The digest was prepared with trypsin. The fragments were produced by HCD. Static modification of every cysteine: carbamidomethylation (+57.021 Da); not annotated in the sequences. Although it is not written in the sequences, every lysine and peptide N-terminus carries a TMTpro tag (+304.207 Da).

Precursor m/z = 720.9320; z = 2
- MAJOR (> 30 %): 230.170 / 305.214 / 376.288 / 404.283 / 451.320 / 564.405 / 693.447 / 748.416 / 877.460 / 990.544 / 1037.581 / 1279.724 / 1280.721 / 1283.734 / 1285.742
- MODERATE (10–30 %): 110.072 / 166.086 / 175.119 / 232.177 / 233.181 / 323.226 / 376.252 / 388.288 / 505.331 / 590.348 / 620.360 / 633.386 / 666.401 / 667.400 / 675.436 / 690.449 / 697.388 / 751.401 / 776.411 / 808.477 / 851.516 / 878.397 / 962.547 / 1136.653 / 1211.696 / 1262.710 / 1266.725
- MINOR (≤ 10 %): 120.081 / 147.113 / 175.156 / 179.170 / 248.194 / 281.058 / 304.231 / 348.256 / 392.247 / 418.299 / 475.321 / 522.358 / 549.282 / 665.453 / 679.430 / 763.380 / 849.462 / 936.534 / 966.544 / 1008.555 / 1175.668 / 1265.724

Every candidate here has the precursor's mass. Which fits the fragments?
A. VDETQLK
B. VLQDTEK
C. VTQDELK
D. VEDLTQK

The answer is C. b and y ions matched to peaks: 6 for A, 4 for B, 12 for C and 4 for D.

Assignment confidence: 0.99
Fragment annotation: 305.21 is intact tag, 376.29 is a1, 404.28 is b1, 451.32 is y1, 505.33 is b2, 564.41 is y2, 633.39 is b3, 675.44 is y3-18, 693.45 is y3, 748.42 is b4, 808.48 is y4, 849.46 is a5, 877.46 is b5, 936.53 is y5, 962.55 is a6, 990.54 is b6, 1037.58 is y6